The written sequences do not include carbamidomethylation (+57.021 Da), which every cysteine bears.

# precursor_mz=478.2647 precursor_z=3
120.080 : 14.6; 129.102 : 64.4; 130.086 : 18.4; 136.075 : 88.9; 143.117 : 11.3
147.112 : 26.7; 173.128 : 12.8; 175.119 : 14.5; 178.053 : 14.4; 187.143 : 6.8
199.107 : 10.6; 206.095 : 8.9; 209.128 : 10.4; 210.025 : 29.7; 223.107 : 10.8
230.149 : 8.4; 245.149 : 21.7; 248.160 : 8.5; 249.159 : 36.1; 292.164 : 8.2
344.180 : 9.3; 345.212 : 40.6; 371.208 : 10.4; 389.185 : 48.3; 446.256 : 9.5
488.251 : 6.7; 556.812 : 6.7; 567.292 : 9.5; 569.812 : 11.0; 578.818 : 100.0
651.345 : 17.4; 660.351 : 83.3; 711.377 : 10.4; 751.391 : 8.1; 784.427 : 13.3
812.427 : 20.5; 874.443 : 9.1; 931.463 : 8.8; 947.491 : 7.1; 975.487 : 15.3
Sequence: IYSLREPQTPTK (0.99)
Mods: none; Chemical formula: C64H105N17O20; Matched intensity: 60%; Residues whose order the peaks leave open: S3-Q8
Ion assignments:
  129.102 y1-H2O
  130.086 y1-NH3
  136.075 immonium Y
  147.112 y1
  199.107 TP internal
  230.149 y2-H2O
  248.160 y2
  249.159 a2
  345.212 y3
  446.256 y4
  569.812 y10-H2O++
  578.818 y10++
  651.345 y11-H2O++
  660.351 y11++

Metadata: The biological material was derived from Mus musculus. Sample details: material: keratinocytes; genotype: Cre-inducible TurboID-MAP3K1 transgenic. The digesting enzyme was trypsin. Recorded with HCD fragmentation (instrument: Orbitrap Eclipse).